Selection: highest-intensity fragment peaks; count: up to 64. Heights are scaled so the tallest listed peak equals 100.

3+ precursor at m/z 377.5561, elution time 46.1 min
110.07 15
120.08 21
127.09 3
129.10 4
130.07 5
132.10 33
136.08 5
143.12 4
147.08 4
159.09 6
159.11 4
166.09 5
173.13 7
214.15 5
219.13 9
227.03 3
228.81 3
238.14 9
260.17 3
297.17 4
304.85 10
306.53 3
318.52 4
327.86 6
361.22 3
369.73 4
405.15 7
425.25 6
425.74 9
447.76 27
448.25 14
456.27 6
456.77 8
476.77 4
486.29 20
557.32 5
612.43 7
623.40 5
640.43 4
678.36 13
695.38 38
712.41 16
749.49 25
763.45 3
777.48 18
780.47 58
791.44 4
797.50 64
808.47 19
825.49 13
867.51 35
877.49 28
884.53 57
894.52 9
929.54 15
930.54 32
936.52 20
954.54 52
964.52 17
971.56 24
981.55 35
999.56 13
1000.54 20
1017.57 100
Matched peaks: y1 = 132.10, y2 = 219.13, b5 = 712.41, b6 = 825.49, b7^2 = 456.77, b8 = 999.56, b5-NH3 = 695.38, b6-NH3 = 808.47, b7-H2O = 894.52, b7-H2O^2 = 447.76, b7-NH3^2 = 448.25, b8-H2O = 981.55, a6 = 797.50, a8 = 971.56, imm W = 159.09
Proposed sequence: RRRWGLSSL
How sure: 99%
Modified residues: none | Chemical formula: C49H83N19O12 | Theoretical neutral mass: 1129.6469 Da | Intensity explained: 32% | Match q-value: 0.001 | Source protein: E3 ubiquitin-protein ligase MARCHF7 (MARCHF7, Q9H992) | Species: Homo sapiens | Neutral mass: 1129.646 Da

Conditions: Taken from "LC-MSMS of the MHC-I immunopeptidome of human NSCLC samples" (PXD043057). The sample under study is from Homo sapiens. No digest: the peptides were measured without adding a protease. Mass spectrometer used: orbitrap.